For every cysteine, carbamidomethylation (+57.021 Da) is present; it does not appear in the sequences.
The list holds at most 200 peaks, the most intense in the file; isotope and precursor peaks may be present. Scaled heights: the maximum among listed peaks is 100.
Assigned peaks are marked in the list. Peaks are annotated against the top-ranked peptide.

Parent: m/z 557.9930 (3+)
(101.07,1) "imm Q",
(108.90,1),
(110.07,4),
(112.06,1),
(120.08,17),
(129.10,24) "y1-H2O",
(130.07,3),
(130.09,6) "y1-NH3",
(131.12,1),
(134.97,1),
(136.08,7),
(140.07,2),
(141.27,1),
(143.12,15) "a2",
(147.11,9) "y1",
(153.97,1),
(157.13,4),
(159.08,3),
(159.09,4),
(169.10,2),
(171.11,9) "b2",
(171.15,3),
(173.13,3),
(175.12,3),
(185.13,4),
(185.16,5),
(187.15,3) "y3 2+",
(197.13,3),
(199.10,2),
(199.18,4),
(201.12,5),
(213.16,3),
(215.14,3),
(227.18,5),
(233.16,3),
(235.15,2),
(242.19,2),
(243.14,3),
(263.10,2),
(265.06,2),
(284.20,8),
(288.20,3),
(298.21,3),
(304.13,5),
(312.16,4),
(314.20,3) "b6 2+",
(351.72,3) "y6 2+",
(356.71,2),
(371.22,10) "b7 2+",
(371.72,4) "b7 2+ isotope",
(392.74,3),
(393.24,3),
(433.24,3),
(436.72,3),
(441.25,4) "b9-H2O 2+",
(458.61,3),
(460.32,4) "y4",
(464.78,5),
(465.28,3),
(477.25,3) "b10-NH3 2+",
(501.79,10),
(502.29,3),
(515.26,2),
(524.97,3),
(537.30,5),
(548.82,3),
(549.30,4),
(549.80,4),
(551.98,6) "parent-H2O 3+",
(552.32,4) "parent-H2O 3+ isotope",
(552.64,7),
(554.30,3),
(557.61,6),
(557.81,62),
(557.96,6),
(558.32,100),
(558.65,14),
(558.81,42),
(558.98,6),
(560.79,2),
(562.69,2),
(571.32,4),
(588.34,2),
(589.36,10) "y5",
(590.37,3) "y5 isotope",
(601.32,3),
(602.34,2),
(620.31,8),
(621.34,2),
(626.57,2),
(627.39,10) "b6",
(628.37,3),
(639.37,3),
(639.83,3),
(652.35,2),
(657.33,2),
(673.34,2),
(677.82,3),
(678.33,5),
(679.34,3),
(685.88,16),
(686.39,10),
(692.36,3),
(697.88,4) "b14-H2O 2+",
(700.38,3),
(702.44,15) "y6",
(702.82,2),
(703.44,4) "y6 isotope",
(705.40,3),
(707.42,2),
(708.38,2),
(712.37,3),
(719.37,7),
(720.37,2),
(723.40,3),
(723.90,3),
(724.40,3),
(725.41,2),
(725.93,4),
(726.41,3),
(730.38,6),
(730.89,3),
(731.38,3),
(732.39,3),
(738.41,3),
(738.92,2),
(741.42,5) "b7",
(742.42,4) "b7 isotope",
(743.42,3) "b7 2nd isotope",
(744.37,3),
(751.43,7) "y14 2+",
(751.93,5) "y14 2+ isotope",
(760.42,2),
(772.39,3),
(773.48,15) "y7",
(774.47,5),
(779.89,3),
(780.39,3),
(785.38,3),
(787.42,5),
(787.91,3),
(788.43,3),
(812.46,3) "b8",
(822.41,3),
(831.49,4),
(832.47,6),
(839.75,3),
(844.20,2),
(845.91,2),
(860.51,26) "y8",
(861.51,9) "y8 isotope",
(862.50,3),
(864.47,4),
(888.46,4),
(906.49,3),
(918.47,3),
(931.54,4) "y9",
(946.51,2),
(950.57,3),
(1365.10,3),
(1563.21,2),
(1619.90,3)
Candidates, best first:
- AVKSLQNASAIESILK - near certain, 99%
Molecular formula: C73H130N20O24 | Theoretical neutral mass: 1670.9567 Da | Mass error: +0.3 ppm | Explained intensity: 26% | Precursor neutral mass: 1670.957 Da | Stretches of unproven order: A1-V2, K3-Q6

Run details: Experimental condition: run type: standard. Fragmentation | HCD. Source: synthetic peptides.